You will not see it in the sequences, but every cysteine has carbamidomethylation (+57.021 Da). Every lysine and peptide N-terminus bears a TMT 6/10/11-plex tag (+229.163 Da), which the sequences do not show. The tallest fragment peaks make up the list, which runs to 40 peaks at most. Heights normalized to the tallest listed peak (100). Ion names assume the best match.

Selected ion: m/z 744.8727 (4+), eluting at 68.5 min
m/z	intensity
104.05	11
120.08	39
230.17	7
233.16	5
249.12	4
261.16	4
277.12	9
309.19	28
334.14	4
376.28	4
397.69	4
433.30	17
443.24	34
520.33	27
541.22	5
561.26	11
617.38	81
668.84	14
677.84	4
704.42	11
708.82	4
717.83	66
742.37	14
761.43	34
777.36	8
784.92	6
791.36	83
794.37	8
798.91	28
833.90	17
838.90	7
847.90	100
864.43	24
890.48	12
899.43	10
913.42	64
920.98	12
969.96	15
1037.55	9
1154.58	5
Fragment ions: 376.28 = y1; 433.30 = y2; 520.33 = y3; 617.38 = y4; 309.19 = y4++; 704.42 = y5; 761.43 = y6; 890.48 = y7; 1037.55 = y8; 541.22 = b3; 794.37 = b5; 397.69 = b5++; 561.26 = b8++; 717.83 = b11++; 791.36 = b12++; 847.90 = b13++; 913.42 = b14++; 969.96 = b15++; 443.24 = b3-H3PO4; 668.84 = b11-H3PO4++; 708.82 = b11-H2O++; 742.37 = b12-H3PO4++; 798.91 = b13-H3PO4++; 838.90 = b13-H2O++; 864.43 = b14-H3PO4++; 920.98 = b15-H3PO4++; 233.16 = internal-FL-CO; 249.12 = internal-FE-CO; 261.16 = internal-FL; 277.12 = internal-FE; 334.14 = internal-FEG; 104.05 = imm M; 120.08 = imm F; 230.17 = cleaved tag
Candidates, best first:
#1 SGS[Phospho]PRPTEPTDFLMLFEGSPSGK as its M+1 isotope | favoured, 70%
#2 S[Phospho]GSPRPTEPTDFLMLFEGSPSGK as its M+1 isotope | outside chance, 25%
Same sequence; the site is what is uncertain.
From protein: Centrosomal protein of 131 kDa (CEP131, Q9UPN4) | Position in protein: 87-109 | Measured neutral mass: 2975.462 Da (M+1 peak)

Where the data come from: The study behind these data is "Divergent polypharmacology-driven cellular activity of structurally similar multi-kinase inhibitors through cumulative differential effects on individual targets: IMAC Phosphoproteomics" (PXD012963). Sample organism: Homo sapiens. The sample: strain: NCI-H1155; material: cells; health: lung cancer cell line; dose: 1 µM; time: 3 h; extract: IMAC phosphopeptide enrichment; tmt channels: DMSO vehicle, foretinib, cabozantinib (duplicates each). Digest: trypsin. The spectra were recorded on Q Exactive.